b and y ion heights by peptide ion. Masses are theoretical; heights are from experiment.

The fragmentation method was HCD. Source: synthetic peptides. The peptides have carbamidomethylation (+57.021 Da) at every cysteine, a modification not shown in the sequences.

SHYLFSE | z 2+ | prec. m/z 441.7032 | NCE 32
148.060 58 y1
225.098 63 b2
235.092 37 y2
388.162 100 b3
501.246 38 b4
648.314 9 b5
735.346 1 b6

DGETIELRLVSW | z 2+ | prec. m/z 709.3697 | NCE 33
173.056 19 b2
205.097 76 y1
292.129 100 y2
302.098 32 b3
403.146 22 b4
457.733 5 b8^2
516.230 2 b5
607.325 3 b11^2
660.383 22 y5
773.467 33 y6
902.509 75 y7
914.458 16 b8
1015.594 33 y8
1027.542 16 b9
1116.641 26 y9
1126.610 39 b10
1213.642 12 b11

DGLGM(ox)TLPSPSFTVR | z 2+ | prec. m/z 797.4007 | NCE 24
175.119 2 y1
286.140 1 b3
343.161 2 b4
375.235 2 y3
490.197 4 b5
591.244 5 b6
626.324 1 y11^2
654.834 2 y12^2
704.328 18 b7
706.388 8 y6
793.420 3 y7
888.413 2 b9
890.473 100 y8
1003.557 10 y9
1104.605 10 y10
1251.640 2 y11
1308.662 2 y12

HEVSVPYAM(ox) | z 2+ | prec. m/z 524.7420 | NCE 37
166.053 100 y1
237.090 63 y2
267.109 50 b2
325.169 3 b6^2
366.177 28 b3
400.154 6 y3
453.209 24 b4
497.206 16 y4
552.278 51 b5
649.330 3 b6
812.394 4 b7
883.431 1 b8

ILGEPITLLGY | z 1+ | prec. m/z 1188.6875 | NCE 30
227.175 46 b2
284.197 31 b3
352.187 16 y3
413.239 57 b4
465.271 10 y4
510.292 48 b5
566.318 11 y5
623.376 24 b6
679.403 9 y6
724.424 100 b7
776.455 45 y7
837.508 54 b8
950.592 13 b9

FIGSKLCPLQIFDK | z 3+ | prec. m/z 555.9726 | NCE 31
147.113 5 y1
261.160 14 b2
262.140 8 y2
409.208 11 y3
430.747 4 y7^2
522.292 9 y4
631.352 9 y10^2
650.351 9 y5
674.868 4 y11^2
703.379 100 y12^2
759.921 18 y13^2
763.435 3 y6
806.423 3 b7
860.488 35 y7
1020.518 26 y8
1133.602 15 y9
1144.618 2 b10
1261.697 1 y10